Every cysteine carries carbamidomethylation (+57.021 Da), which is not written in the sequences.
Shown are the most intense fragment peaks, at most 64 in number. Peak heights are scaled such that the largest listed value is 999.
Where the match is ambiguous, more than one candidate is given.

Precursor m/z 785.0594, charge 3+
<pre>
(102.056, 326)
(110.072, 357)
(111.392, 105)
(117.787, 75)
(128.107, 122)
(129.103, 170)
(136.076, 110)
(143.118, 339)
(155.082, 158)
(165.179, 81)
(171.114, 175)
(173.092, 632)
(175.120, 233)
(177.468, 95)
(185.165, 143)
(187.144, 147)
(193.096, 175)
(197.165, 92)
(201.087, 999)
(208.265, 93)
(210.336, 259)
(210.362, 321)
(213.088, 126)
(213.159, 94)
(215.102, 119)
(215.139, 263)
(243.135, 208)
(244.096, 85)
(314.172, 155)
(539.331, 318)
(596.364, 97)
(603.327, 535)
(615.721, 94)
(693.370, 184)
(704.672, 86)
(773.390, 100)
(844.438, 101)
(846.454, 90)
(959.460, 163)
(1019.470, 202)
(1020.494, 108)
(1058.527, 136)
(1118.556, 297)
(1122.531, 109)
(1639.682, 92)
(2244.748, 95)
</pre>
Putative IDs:
1) GISNLHAPNDVIVDASM[Oxidation]PAM[Oxidation]IR (prob. 90%)
Elemental formula: C99H165N29O33S2
Error: -0.1 ppm
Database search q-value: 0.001
Protein: Isocitrate dehydrogenase [NADP] (icd2, Q0JZW1)
Residues: 339-360
Protein's organism: Cupriavidus necator
Observed mass: 2352.156 Da
Order not shown by the fragments: G1-I2, S3-A7, P8-D10, V13-M17, P18-I21
Fragment ions: y5 (603.33) | imm. H (110.07) | a2 (143.12) | y5-CH4SO (539.33) | b11 (1118.56) | y1 (175.12) | b10 (1019.47) | b7 (693.37) | b2 (171.11) | y9-CH4SO (959.46) | y10-CH4SO (1058.53) | y10 (1122.53) | y8-CH4SO (844.44) | b8-NH3 (773.39)

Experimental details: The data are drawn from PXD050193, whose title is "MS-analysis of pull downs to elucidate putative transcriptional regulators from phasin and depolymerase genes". organism=Cupriavidus necator H16. Sample details: strain: Re2058/pCB113 (derived from H16); material: promoter pull-down eluate from crude protein extract; medium: mineral salts medium with canola oil and urea; treatment: promoter DNA pull-down. The protein sample was treated with trypsin for digestion. These spectra were measured on Q Exactive HF. Fragment peaks have been charge-reduced to 1+ wherever their charge could be determined.